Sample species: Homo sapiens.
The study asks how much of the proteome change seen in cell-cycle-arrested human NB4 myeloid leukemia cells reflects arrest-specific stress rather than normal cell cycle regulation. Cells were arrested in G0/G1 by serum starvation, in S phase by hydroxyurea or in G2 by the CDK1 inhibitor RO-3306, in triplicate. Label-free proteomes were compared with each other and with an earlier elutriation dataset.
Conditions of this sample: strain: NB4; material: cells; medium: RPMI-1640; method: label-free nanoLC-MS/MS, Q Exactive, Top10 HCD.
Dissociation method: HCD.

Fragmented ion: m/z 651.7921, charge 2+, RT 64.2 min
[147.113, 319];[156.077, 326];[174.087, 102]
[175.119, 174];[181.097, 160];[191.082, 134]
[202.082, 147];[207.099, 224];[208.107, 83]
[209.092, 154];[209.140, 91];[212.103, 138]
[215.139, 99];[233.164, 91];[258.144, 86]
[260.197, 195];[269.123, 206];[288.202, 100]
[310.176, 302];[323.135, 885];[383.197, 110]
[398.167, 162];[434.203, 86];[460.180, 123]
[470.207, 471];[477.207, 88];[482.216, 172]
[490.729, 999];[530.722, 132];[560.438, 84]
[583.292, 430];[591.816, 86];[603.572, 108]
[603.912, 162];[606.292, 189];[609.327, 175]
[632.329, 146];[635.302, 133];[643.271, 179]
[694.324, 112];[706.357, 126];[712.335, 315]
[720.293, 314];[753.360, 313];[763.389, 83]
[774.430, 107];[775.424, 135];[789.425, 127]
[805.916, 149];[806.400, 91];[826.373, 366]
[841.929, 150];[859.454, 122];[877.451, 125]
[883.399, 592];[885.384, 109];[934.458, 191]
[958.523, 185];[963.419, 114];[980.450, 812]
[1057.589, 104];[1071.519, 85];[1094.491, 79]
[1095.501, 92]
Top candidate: [Gln->pyro-Glu]-QPNPGNELC[Carbamidomethyl]YK
Confidence in the match: near certain
Molecular formula: C56H83N15O19S; Calculated monoisotopic mass: 1301.5710 Da; Intensity explained: 58%; Precursor neutral mass: 1301.570 Da; Order taken from the database: Q1-P2
Fragment ions: y1+ = 147.113, a2+ = 181.097, b2-H2O+ = 191.082, b2+ = 209.092, int. PN = 212.103, int. NPG = 269.123, y2+ = 310.176, b3+ = 323.135, int. PGNE = 398.167, b5-NH3+ = 460.180, y3+ = 470.207, b5+ = 477.207, y8-NH3++ = 482.216, y8++ = 490.729, y4+ = 583.292, y5-H2O+ = 694.324, y5+ = 712.335, b7+ = 720.293, y6+ = 826.373, y7+ = 883.399, y8-NH3+ = 963.419, y8+ = 980.450, y9+ = 1094.491, y9+ iso1 = 1095.501
Another precursor seems to contribute: NSASAIGC[Carbamidomethyl]HVVNIGAEDLK, 3+, precursor 652.33. Ions: b2+ = 202.082, y2+ = 260.197, y6+ = 632.329, y8+ = 859.454, y9+ = 958.523, y10+ = 1057.589